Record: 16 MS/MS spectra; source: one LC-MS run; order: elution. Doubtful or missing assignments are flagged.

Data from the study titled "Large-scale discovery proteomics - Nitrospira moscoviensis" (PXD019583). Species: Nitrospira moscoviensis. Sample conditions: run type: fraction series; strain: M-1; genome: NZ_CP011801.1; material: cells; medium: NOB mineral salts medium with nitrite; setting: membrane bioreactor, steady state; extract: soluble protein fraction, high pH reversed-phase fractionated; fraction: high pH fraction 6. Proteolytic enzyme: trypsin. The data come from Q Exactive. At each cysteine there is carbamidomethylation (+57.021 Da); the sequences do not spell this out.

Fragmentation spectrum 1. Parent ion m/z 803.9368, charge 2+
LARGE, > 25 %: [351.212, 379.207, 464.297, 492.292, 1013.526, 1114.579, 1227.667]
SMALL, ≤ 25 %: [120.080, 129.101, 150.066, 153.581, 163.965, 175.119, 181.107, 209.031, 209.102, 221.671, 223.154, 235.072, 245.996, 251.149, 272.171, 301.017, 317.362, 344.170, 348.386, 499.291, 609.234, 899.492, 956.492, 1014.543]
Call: GLAHITGGGITENLPR selected as M+1
Probability correct: 90%
Intensity explained: 72%
Bonds covered: 7 of 15
From protein: Phosphoribosylformylglycinamidine cyclo-ligase (purM, A0A0K2G9D1)
Residues: 242-257
Organism: Nitrospira moscoviensis
Measured neutral mass: 1605.859 Da (M+1 peak)
Annotated peaks: 175.12 y1 | 181.11 internal AH-CO | 209.10 internal AH | 223.15 internal HI-CO | 251.15 internal HI | 272.17 y2 | 351.21 a4 | 379.21 b4 | 464.30 a5 | 492.29 b5 | 499.29 y4 | 899.49 y8 | 1013.53 y10 | 1114.58 y11 | 1227.67 y12

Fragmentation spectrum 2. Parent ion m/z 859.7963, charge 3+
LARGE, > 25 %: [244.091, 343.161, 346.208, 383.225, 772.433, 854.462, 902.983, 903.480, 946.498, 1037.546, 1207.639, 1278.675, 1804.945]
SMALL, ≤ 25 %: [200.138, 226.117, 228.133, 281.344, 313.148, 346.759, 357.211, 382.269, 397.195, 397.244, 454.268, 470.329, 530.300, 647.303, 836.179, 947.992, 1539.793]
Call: LKDQVTSPGGTTIAGLHQLEQGGLR selected as M+1
Probability correct: 90%
Intensity explained: 66%
Bonds covered: 9 of 24
From protein: Pyrroline-5-carboxylate reductase (proC, A0A0K2G8X8)
Residues: 229-253
Organism: Nitrospira moscoviensis
Measured neutral mass: 2576.367 Da (M+1 peak)
Annotated peaks: 200.14 internal QV-CO | 228.13 internal QV | 244.09 internal DQ | 313.15 internal PGGT | 343.16 internal DQV | 357.21 b3 | 530.30 y5 | 772.43 b7 | 854.46 y17++ | 902.98 b18++ | 903.48 b18++ iso1 | 946.50 y19++ | 1037.55 y9 | 1207.64 y11 | 1278.68 y12 | 1804.95 b18

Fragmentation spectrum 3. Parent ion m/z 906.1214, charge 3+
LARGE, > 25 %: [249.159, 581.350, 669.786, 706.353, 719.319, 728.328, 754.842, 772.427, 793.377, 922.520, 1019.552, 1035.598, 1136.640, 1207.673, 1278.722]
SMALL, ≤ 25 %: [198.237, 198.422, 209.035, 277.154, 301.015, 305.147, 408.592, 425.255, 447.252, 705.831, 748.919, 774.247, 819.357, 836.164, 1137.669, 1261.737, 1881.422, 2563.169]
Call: IYQDAHGETHADVAATLNNLGVLHR selected as M+1
Probability correct: 90%
Intensity explained: 49%
Bonds covered: 10 of 24
From protein: Uncharacterized protein (NITMOv2_4807, A0A0K2GJP3)
Residues: 95-119
Organism: Nitrospira moscoviensis
Measured neutral mass: 2715.342 Da (M+1 peak)
Annotated peaks: 249.16 a2 | 277.15 b2 | 425.26 y3 | 581.35 y5 | 669.79 b12++ | 719.32 b13++ | 728.33 b6 | 754.84 b14++ | 922.52 y8 | 1035.60 y9 | 1136.64 y10 | 1207.67 y11 | 1278.72 y12

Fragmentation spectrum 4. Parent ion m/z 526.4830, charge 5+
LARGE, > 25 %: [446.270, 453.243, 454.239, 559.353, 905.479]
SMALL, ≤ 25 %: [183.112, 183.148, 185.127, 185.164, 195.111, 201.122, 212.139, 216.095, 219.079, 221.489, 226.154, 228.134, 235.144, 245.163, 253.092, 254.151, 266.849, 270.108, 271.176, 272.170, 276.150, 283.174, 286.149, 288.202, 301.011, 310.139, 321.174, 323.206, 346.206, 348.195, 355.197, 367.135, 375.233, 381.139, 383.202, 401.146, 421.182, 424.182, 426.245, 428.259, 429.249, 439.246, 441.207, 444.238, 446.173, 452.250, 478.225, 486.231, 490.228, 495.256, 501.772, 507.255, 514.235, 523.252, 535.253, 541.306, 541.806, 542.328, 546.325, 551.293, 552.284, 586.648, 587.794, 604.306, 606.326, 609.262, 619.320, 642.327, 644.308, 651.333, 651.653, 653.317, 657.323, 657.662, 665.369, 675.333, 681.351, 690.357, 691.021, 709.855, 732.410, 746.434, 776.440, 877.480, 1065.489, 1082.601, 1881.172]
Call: REPAPPKEPGDMIKPPDNVLASLR selected as M+1
Probability correct: 99%
Intensity explained: 73%
Bonds covered: 17 of 23
From protein: Putative periplasmic serine endoprotease DegP-like (htrA, A0A0K2GGK4)
Residues: 393-416
Organism: Nitrospira moscoviensis
Measured neutral mass: 2627.379 Da (M+1 peak)
Annotated peaks: 183.11 internal SL-H2O | 185.13 internal LA | 195.11 internal PP | 201.12 internal SL | 226.15 internal PK | 270.11 internal PGD | 271.18 y2-NH3 | 276.15 b5++ | 286.15 b2 | 288.20 y2 | 310.14 internal PPD | 323.21 internal PPK | 355.20 internal PKE | 375.23 y3 | 383.20 b3 | 401.15 internal PGDM | 424.18 internal PPDN | 426.25 a4 | 428.26 y4-H2O | 429.25 y4-NH3 | 444.24 b8-H2O++ | 446.27 y4 | 452.25 internal PPKE | 453.24 b8++ | 454.24 b4 | 501.77 b9++ | 514.24 internal PGDMI | 523.25 internal PPDNV | 541.31 y10++ | 541.81 y10++ iso1 | 542.33 y5-NH3 | 551.29 b5 | 559.35 y5 | 587.79 b11++ | 606.33 internal PPKEPG | 619.32 b17+++ | 642.33 internal PGDMIK | 644.31 b12-H2O++ | 653.32 b12++ | 657.32 b18+++ | 657.66 b18+++ iso1 | 690.36 b19+++ | 709.86 b13++ | 776.44 b7 | 877.48 a8 | 905.48 b8

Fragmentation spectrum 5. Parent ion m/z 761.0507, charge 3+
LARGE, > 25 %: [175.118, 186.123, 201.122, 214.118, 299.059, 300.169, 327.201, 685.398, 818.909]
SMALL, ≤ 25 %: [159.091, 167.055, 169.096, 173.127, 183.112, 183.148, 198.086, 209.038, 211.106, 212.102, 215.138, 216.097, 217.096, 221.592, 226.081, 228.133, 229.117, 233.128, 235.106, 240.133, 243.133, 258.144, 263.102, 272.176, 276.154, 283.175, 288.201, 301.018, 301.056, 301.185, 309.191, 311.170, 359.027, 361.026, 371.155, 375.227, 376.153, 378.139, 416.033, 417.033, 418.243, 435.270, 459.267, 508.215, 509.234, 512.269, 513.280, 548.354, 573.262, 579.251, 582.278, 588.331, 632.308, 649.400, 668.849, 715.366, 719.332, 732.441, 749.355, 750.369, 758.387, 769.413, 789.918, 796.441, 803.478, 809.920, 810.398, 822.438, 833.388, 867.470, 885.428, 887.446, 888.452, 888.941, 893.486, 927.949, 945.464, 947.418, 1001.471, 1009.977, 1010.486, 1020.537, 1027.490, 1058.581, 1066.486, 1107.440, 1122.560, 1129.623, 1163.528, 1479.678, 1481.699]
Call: NVLWMPGTDHAGIATQNVVEK selected as M+1
Probability correct: 90%
Intensity explained: 28%
Bonds covered: 8 of 20
From protein: Valine--tRNA ligase (valS, A0A0K2GDE5)
Residues: 77-97
Organism: Nitrospira moscoviensis
Measured neutral mass: 2280.130 Da (M+1 peak)
Annotated peaks: 159.09 W immonium | 186.12 a2 | 214.12 b2 | 258.14 y2-H2O | 276.15 y2 | 309.19 b3-H2O | 327.20 b3 | 371.16 internal PGTD | 508.22 internal PGTDH | 513.28 b4 | 579.25 internal PGTDHA | 588.33 y5 | 810.40 y16-NH3++ | 818.91 y16++ | 1058.58 y10 | 1129.62 y11

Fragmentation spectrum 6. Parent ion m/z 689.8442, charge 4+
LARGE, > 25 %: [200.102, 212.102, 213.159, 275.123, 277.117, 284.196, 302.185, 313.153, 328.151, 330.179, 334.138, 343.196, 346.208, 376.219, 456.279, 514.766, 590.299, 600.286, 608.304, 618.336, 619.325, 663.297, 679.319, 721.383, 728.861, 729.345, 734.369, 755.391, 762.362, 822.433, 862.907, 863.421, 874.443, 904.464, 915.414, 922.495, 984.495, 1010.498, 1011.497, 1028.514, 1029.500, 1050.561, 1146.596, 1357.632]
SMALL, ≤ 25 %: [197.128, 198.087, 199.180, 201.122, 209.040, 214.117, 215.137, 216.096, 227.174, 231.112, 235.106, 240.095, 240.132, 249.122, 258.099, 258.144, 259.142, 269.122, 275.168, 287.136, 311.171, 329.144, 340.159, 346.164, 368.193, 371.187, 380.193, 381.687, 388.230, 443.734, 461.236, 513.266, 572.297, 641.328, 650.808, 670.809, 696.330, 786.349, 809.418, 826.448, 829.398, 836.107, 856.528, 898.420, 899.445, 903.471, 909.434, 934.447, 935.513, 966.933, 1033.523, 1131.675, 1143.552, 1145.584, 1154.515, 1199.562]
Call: AQEALSEVALGGTAVGTGLNCHPQFAR selected as M+2
Probability correct: 90%
Intensity explained: 27%
Bonds covered: 12 of 26
From protein: Fumarate hydratase class II (fumC, A0A0K2GC26)
Residues: 232-258
Organism: Nitrospira moscoviensis
Measured neutral mass: 2755.348 Da (M+2 peak)
Annotated peaks: 198.09 internal GGT-H2O | 200.10 b2 | 216.10 internal GGT | 240.13 internal VGT-H2O | 258.14 internal VGT | 284.20 internal VAL | 287.14 internal GGTA | 329.14 b3 | 513.27 b5 | 600.29 y10++ | 618.34 y5 | 619.33 y18+++ | 650.81 y11++ | 670.81 y12-NH3++ | 679.32 y12++ | 728.86 y13++ | 729.35 b7 | 755.39 y6 | 809.42 y24+++ | 862.91 y17-H2O++ | 863.42 y17-NH3++ | 899.45 b9 | 915.41 y7 | 1199.56 y10 | 1357.63 y12

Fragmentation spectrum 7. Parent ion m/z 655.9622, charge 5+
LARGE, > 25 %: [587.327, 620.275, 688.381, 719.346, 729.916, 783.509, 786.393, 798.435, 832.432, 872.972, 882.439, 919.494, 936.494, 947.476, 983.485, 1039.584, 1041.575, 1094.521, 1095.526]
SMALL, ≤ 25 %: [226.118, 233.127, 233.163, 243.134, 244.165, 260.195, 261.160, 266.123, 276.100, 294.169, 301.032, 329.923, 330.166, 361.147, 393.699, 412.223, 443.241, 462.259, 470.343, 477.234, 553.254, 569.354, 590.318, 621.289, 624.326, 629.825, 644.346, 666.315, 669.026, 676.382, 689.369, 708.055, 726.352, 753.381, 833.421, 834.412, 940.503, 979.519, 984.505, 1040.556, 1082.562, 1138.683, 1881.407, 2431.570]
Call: GIVKVGDEIEIVGLRPTQSTVVTGVEM(+15.99)FRK selected as M+2
Probability correct: 60%
Other possibilities: another sequence or form (confidence 40%)
Measured neutral mass: 3274.775 Da (M+2 peak)
Annotated peaks: 726.35 y5 | 798.44 b8 | 882.44 y7 | 919.49 y8-CH4SO | 983.49 y8 | 1040.56 b10 | 1082.56 y9

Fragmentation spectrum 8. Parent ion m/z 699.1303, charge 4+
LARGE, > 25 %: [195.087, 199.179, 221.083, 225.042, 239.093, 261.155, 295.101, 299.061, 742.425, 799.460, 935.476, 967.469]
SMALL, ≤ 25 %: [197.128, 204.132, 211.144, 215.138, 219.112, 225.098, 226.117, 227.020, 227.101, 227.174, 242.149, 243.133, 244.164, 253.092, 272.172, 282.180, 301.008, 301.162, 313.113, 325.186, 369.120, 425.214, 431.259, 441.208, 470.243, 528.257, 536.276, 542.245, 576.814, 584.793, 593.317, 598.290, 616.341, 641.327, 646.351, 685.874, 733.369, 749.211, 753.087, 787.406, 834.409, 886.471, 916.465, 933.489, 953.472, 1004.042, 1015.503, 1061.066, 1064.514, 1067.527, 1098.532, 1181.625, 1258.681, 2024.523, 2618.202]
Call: LLGHN(+0.98)HIGSEHLLLGLLREEEGIGGK selected as M+1
Probability correct: 85%
Other possibilities: another sequence or form (confidence 15%)
Intensity explained: 18%
Bonds covered: 8 of 25
From protein: Negative regulator of genetic competence ClpC/MecB (clpC, A0A0K2GD33)
Residues: 98-123
Organism: Nitrospira moscoviensis
Measured neutral mass: 2792.492 Da (M+1 peak)
Annotated peaks: 199.18 a2 | 204.13 y2 | 227.17 b2 | 261.16 y3 | 431.26 y5 | 536.28 b5 | 685.87 y13++ | 742.43 y14++ | 753.09 y21+++ | 1004.04 y19++ | 1181.63 b21++

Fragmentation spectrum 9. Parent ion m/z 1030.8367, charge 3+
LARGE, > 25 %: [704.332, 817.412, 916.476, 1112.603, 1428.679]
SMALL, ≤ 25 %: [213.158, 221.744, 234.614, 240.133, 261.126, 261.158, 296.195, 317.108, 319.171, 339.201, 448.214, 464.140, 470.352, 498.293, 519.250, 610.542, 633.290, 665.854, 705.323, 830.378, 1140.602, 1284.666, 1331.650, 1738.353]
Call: VIGIDLGTTN(+0.98)SCVAIM(+15.99)SGGDPVVIANAEGSR
Probability correct: 85%
Other possibilities: another sequence or form (confidence 15%)
Intensity explained: 69%
Bonds covered: 12 of 30
From protein: Chaperone protein DnaK (dnaK, A0A0K2GDF1)
Residues: 4-34
Organism: Nitrospira moscoviensis
Measured neutral mass: 3089.488 Da
Annotated peaks: 213.16 b2 | 261.13 internal IM(+15.99) | 296.20 internal PVV | 317.11 internal SGGD | 319.17 y3 | 448.21 y4 | 464.14 internal TN(+0.98)SC | 498.29 b5 | 519.25 y5 | 633.29 y6 | 704.33 y7 | 817.41 y8 | 916.48 y9 | 1112.60 y11 | 1284.67 y13 | 1331.65 b13

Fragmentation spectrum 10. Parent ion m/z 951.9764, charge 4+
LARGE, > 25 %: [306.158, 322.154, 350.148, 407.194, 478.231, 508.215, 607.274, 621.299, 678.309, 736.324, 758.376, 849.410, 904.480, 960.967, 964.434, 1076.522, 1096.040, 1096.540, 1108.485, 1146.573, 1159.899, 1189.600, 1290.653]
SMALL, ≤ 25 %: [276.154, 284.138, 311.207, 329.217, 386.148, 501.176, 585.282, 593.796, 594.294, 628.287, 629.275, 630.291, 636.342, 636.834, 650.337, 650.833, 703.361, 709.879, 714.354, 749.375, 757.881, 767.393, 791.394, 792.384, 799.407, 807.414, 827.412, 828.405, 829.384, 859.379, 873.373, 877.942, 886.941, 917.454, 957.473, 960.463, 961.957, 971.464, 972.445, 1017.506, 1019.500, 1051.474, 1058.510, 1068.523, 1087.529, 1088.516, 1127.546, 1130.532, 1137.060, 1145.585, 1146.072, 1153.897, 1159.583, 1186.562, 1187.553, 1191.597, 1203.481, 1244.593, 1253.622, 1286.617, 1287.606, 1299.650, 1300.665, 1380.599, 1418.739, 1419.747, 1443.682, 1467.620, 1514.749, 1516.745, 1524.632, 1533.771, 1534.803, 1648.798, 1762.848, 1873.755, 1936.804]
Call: LSKPCQNKTEISQVGTISANN(+0.98)DKTIGDLIAEAMEK
Probability correct: 95%
Intensity explained: 51%
Bonds covered: 25 of 34
From protein: Chaperonin GroEL (groEL, A0A0K2G9S5)
Residues: 133-167
Organism: Nitrospira moscoviensis
Measured neutral mass: 3803.876 Da
Annotated peaks: 276.15 y2 | 311.21 b3-H2O | 329.22 b3 | 386.15 internal PCQ | 407.19 y3 | 478.23 y4 | 585.28 b10-NH3++ | 593.80 b10++ | 594.29 b10++ iso1 | 607.27 y5 | 628.29 internal PCQNK | 636.83 y12-H2O++ | 650.34 b11++ | 678.31 y6 | 709.88 y13++ | 714.35 b6 | 749.38 b13-NH3++ | 757.88 b13++ | 758.38 y14-H2O++ | 767.39 y14++ | 791.39 y7 | 807.41 b14++ | 827.41 b15-NH3++ | 828.41 b7 | 877.94 b16-NH3++ | 904.48 y8 | 917.45 y17++ | 960.97 y18++ | 1017.51 y19++ | 1019.50 y9 | 1058.51 y10-H2O | 1076.52 y10 | 1087.53 y21-H2O++ | 1096.54 y21++ | 1127.55 b21-H2O++ | 1137.06 y22-H2O++ | 1146.07 y22++ | 1146.57 y22++ iso1 | 1159.58 y32+++ | 1189.60 y11 | 1244.59 y24-H2O++ | 1253.62 y24++ | 1290.65 y12 | 1299.65 b11 | 1418.74 y13 | 1419.75 y13 iso1 | 1514.75 b13 | 1516.75 y14-NH3 | 1533.77 y14 | 1648.80 y15 | 1762.85 y16

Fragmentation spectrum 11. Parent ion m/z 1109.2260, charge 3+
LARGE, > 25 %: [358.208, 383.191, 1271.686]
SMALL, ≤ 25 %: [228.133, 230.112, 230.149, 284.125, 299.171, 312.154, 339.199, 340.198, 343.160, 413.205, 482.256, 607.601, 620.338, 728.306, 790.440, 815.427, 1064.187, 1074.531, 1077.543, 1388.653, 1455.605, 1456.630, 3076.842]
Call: TKTWMYQDNDATLGQVVTPVDAVGIYVPGGK selected as M+2
Probability correct: 60%
Other possibilities: another sequence or form (confidence 40%)
Measured neutral mass: 3324.656 Da (M+2 peak)
Annotated peaks: 228.13 internal QV | 230.15 b2 | 299.17 internal LGQ | 312.15 internal PVD | 340.20 y4-H2O | 343.16 internal DAVG | 358.21 y4 | 383.19 internal PVDA | 482.26 internal PVDAV | 620.34 y6 | 728.31 b12++ | 790.44 y8 | 1271.69 y13 | 1455.61 b12

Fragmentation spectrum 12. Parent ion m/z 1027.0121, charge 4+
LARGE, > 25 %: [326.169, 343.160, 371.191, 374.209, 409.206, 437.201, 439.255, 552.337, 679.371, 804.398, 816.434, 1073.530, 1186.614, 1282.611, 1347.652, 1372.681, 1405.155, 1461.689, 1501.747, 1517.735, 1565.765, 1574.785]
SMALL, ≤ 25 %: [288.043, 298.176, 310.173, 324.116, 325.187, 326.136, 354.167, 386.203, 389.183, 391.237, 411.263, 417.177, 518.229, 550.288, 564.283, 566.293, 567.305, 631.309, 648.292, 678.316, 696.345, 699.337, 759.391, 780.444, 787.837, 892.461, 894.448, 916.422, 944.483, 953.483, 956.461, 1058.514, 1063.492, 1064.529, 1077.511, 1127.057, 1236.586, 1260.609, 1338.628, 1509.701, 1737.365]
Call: LM(+15.99)IQEPDILLLDEPTNHLDAESVQWLEQHLQQYK selected as M+2
Probability correct: 60%
Other possibilities: LM(+15.99)IQEPDILLLDEPTNHLDAESVQ(+0.98)WLEQHLQQYK selected as M+1 (confidence 25%); another sequence or form (confidence 15%)
From protein: Energy-dependent translational throttle protein EttA (yjjK, A0A0K2GK24)
Residues: 181-214
Organism: Nitrospira moscoviensis
Measured neutral mass: 4104.019 Da (M+2 peak)
Annotated peaks for the first candidate: 310.17 y2 | 326.17 internal PDI | 371.19 internal IQE | 374.21 b3 | 389.18 internal M(+15.99)IQ | 552.34 internal PDILL | 566.29 y4 | 567.31 b5-CH4SO | 631.31 b5 | 678.32 internal PTNHLD | 679.37 y5 | 816.43 y6 | 944.48 y7 | 956.46 b8 | 1073.53 y8 | 1186.61 y9 | 1282.61 y21++ | 1338.63 y22-NH3++ | 1372.68 y10 | 1517.74 y25++ | 1565.77 y26-NH3++

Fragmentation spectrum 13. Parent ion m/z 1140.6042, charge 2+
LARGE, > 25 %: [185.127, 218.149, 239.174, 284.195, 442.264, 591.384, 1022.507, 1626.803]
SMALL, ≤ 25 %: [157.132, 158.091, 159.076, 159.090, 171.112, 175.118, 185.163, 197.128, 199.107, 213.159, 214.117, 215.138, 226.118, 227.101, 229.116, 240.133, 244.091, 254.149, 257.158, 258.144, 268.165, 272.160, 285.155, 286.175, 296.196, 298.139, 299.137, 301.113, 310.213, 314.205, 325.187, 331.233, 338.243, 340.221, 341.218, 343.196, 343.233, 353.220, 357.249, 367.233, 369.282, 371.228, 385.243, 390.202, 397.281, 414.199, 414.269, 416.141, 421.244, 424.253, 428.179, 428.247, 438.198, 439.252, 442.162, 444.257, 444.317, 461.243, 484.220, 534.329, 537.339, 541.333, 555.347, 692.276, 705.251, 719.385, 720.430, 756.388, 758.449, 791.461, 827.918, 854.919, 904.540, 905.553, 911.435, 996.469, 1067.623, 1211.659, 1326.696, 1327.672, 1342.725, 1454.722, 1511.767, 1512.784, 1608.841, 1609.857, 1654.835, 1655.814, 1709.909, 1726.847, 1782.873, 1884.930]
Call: IAVITGVN(+0.98)GQDGSYLAEFLLAK
Probability correct: 99%
Intensity explained: 48%
Bonds covered: 17 of 21
From protein: GDP-mannose 4,6-dehydratase (MUR, A0A0K2GG12)
Residues: 7-28
Organism: Nitrospira moscoviensis
Measured neutral mass: 2279.194 Da
Annotated peaks: 157.13 a2 | 185.13 b2 | 218.15 y2 | 240.13 internal TGV-H2O | 254.15 internal ITG-H2O | 258.14 internal TGV | 272.16 internal ITG | 284.20 b3 | 301.11 internal N(+0.98)GQ | 314.21 y3-NH3 | 331.23 y3 | 369.28 a4 | 371.23 internal VITG | 385.24 internal AVIT | 390.20 internal EFL | 397.28 b4 | 416.14 internal N(+0.98)GQD | 444.32 y4 | 537.34 b6-H2O | 555.35 b6 | 591.38 y5 | 720.43 y6 | 756.39 y14++ | 791.46 y7 | 854.92 y16-NH3++ | 904.54 y8 | 1067.62 y9 | 1211.66 y11 | 1326.70 y12 | 1511.77 y14 | 1626.80 y15 | 1782.87 y17

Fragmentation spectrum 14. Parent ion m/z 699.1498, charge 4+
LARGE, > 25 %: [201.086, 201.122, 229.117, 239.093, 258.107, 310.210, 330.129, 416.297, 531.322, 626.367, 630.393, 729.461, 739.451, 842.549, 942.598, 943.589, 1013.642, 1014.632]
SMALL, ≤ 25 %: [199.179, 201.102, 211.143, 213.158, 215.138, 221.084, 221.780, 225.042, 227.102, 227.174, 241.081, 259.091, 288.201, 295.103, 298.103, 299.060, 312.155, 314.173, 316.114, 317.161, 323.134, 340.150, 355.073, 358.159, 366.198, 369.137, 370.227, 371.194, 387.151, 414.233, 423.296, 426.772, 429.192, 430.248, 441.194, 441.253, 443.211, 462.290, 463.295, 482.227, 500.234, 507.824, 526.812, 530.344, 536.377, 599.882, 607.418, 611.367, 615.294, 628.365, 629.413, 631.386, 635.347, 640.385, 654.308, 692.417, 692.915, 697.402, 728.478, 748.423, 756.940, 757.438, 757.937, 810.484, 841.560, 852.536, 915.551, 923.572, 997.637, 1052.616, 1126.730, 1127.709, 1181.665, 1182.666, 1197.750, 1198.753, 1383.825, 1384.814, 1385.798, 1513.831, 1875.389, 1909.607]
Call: MGKPLVIIAEEVEGEALATLVVN(+0.98)KLR
Probability correct: 98%
Intensity explained: 71%
Bonds covered: 19 of 25
From protein: Chaperonin GroEL (groEL, A0A0K2G9S5)
Residues: 242-267
Organism: Nitrospira moscoviensis
Measured neutral mass: 2792.570 Da
Annotated peaks: 199.18 internal II-CO | 201.09 internal AE | 201.12 internal EV-CO | 211.14 internal PL | 213.16 internal LV | 215.14 internal TL | 227.17 internal II | 229.12 internal EV | 241.08 internal EE-H2O | 258.11 internal GEA | 259.09 internal EE | 288.20 y2 | 298.10 internal EGE-H2O | 310.21 internal PLV | 314.17 internal IAE | 316.11 internal EGE | 317.16 b3 | 330.13 internal AEE | 340.15 internal EEV-H2O | 358.16 internal EEV | 370.23 b7++ | 371.19 internal GEAL | 387.15 internal EGEA | 416.30 y3 | 423.30 internal PLVI | 426.77 b8++ | 443.21 internal IAEE | 462.29 b9++ | 463.30 y8-H2O++ | 507.82 y9++ | 526.81 b10++ | 531.32 y4 | 536.38 internal PLVII | 599.88 y11++ | 607.42 internal PLVIIA | 626.37 b6 | 630.39 y5 | 692.92 y13++ | 729.46 y6 | 739.45 b7 | 748.42 y14-H2O++ | 757.44 y14++ | 757.94 y14++ iso1 | 842.55 y7 | 852.54 b8 | 923.57 b9 | 943.59 y8 | 1014.63 y9 | 1052.62 b10 | 1127.71 y10 | 1181.67 b11 | 1182.67 b11 iso1 | 1198.75 y11 | 1384.81 y13 | 1513.83 y14

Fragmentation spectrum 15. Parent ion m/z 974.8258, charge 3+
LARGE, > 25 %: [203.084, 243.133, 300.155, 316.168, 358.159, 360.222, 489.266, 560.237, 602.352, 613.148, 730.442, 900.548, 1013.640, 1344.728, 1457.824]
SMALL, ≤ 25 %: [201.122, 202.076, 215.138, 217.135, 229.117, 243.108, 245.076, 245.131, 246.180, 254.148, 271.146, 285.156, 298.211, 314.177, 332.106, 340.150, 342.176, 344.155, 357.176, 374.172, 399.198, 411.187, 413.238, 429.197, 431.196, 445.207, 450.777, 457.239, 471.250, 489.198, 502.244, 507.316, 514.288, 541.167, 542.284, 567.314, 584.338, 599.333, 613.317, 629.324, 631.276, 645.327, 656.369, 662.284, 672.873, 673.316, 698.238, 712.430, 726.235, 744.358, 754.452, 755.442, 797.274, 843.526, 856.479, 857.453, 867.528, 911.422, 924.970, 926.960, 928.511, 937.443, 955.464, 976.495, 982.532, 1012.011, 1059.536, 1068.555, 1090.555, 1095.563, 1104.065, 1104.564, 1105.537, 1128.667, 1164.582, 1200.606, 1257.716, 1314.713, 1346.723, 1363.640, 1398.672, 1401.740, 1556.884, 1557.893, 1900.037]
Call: AMLEDIAILTGGQVISEDLGIKLENVK and an iron(III) ion in place of three protons (+52.911 Da), position not fixed by the fragments
Probability correct: 90%
From protein: Chaperonin GroEL (groEL, A0A0K2G9S5)
Residues: 286-312
Organism: Nitrospira moscoviensis
Measured neutral mass: 2921.456 Da
Annotated peaks: 201.12 internal IS | 203.08 b2 | 215.14 internal LT | 217.14 internal ML-CO | 229.12 internal DL | 243.11 internal GGQ | 243.13 internal LE | 245.08 internal ED | 245.13 internal ML | 246.18 y2 | 285.16 internal GQV | 298.21 internal IAI | 316.17 b3 | 332.11 internal SED | 340.15 internal EDL-H2O | 342.18 internal GGQV | 344.16 internal TGGQ | 357.18 internal LEN | 358.16 internal EDL | 360.22 y3 | 374.17 internal MLE | 445.21 b4 | 450.78 y8++ | 471.25 y4-H2O | 489.27 y4 | 507.32 y9++ | 584.34 y5-H2O | 602.35 y5 | 613.15 b5 | 672.87 y12++ | 698.24 a6 | 712.43 y6-H2O | 726.24 b6 | 730.44 y6 | 797.27 b7 | 843.53 y7 | 900.55 y8 | 1013.64 y9 | 1128.67 y10 | 1257.72 y11 | 1344.73 y12 | 1457.82 y13 | 1556.88 y14 | 1557.89 y14 iso1 | 1900.04 y18

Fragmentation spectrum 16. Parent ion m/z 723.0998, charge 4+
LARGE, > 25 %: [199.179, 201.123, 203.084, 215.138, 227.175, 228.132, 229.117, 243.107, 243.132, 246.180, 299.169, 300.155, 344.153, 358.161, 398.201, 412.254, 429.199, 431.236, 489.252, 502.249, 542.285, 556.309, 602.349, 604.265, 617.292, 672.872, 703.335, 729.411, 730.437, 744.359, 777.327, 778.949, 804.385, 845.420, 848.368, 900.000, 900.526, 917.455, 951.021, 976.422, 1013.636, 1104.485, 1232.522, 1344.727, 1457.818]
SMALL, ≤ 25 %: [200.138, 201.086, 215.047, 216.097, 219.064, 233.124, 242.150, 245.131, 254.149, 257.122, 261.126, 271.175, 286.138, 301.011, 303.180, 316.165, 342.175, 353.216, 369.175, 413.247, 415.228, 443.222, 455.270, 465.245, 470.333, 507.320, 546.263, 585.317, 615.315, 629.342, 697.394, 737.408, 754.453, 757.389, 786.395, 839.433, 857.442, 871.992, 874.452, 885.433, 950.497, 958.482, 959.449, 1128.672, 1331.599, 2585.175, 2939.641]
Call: NALLLDDMIDTAGTIVQGAQACADQGAR selected as M+1
Probability correct: 90%
Intensity explained: 18%
Bonds covered: 12 of 27
From protein: Ribose-phosphate pyrophosphokinase (prsA, A0A0K2G8Y7)
Residues: 214-241
Organism: Nitrospira moscoviensis
Measured neutral mass: 2888.370 Da (M+1 peak)
Annotated peaks: 271.18 a3 | 299.17 b3 | 303.18 y3 | 412.25 b4 | 431.24 y4 | 507.32 b5-H2O | 546.26 y5 | 617.29 y6 | 777.33 y7 | 848.37 y8 | 976.42 y9 | 1104.49 y11 | 1232.52 y12 | 1331.60 y13